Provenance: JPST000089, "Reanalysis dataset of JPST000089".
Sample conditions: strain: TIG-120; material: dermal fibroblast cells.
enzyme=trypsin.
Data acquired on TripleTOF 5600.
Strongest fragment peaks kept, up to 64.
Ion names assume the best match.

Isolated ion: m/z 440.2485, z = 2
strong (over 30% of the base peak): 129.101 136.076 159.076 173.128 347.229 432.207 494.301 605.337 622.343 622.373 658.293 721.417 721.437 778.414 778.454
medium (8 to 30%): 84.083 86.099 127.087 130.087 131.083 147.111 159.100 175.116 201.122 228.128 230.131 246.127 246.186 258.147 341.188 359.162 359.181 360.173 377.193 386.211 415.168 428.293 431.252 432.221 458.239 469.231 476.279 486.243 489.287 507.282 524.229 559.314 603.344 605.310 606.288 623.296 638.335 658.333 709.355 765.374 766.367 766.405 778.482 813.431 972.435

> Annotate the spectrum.
130.087 = y1-NH3, 131.083 = a2, 147.111 = y1, 159.076 = b2, 246.186 = y2, 258.147 = b3, 347.229 = y3, 431.252 = p-H2O^2, 476.279 = y4-H2O, 494.301 = y4, 605.337 = y5-NH3, 721.417 = y6, 778.454 = y7

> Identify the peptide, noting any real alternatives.
TGVQFTVK
Posterior probability: 0.99
Other possibilities: n/a

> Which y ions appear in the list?
y1, y2, y3, y4, y6 and y7.